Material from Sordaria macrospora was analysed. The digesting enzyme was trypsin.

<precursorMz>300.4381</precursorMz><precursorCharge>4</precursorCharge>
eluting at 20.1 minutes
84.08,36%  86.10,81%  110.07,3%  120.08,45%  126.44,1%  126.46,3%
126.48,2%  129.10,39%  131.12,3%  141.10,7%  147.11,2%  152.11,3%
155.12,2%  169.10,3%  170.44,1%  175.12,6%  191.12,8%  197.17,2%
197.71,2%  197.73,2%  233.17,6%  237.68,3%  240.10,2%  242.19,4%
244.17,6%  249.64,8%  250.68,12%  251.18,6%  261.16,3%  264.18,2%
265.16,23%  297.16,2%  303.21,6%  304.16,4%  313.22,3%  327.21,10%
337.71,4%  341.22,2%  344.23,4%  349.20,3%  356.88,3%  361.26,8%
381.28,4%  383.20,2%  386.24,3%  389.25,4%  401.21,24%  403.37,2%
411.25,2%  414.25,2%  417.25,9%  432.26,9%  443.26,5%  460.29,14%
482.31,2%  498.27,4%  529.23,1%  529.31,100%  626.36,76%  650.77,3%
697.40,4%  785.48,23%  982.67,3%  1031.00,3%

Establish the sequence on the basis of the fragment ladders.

The precursor at m/z 300.4381 with charge 4+ has a neutral mass of 1197.723 Da.

Take water plus a proton (19.018) as the start and read the y series from the C-terminus:
y1 147.11: +128.09 = K
y2 303.21: +156.10 = R
y3 432.26: +129.05 = E
y4 529.31: +97.05 = P
y5 626.36: +97.05 = P
y6 697.40: +71.04 = A
MH+ minus the last y ion: 501.33 = a gap of unknown composition

The steps fix {501.33}APPERK, where a mass stands for residues that they leave open.

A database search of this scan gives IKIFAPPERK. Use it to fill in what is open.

- IKIF: calculated 501.332, observed 501.33
Whole peptide: calculated 1197.723 Da, measured 1197.723.

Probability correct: 99%
Peak annotations: 529.31 y4, 86.10 Imm-L/I, 626.36 y5, 120.08 Imm-F, 129.10 y1-H2O, 84.08 Imm-K-NH3, 265.16 y4(2+), 460.29 internal-KIFA, 327.21 b6-NH3(2+), 432.26 y3, 141.10 internal-AP-CO, 233.17 internal-IF-CO, 303.21 y2, 697.40 y6, 389.25 internal-KIF, 242.19 b2, 349.20 y6(2+), 169.10 internal-AP, 152.11 y2(2+), 261.16 internal-IF, 147.11 y1, 414.25 y3-H2O